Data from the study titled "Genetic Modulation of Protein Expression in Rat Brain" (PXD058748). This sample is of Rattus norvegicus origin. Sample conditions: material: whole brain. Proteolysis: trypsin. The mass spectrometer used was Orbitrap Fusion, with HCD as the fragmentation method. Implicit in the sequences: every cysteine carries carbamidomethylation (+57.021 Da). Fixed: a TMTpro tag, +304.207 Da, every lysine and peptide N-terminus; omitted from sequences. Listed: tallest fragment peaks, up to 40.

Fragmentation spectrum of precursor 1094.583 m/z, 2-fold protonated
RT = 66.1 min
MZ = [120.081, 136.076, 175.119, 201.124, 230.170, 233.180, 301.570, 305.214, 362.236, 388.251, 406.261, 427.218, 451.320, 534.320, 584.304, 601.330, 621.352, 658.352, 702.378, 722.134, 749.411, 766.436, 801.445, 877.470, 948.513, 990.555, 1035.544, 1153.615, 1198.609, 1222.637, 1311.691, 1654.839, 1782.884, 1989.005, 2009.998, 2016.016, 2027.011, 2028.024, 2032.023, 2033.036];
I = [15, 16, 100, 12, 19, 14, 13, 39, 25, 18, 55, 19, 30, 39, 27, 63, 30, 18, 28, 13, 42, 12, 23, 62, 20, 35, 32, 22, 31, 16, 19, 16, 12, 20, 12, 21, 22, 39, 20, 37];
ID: TQSQQLYSFVTPTLDR (confidence 0.99)
Formula: C91[13C]7H155N23[15N]2O31
Matched intensity: 69%
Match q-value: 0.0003
From protein: Plexin-A3 (Plxna3, D3ZPX4)
Taxon: Rattus norvegicus
Order taken from the database: P12-D15
Assignments: y1 175.119, y5 601.330, b5 877.470, b1 406.261, b4 749.411, b2 534.320, tag ion 305.214, b6 990.555, y9 1035.544, y10 1198.609, b3 621.352, y6 702.378, y5-17 584.304, y7 801.445, b7 1153.615, y8 948.513, int. PTLD 427.218, y11 1311.691, y14 1654.839, b8-18 1222.637, imm. Y 136.076, imm. F 120.081, int. VT 201.124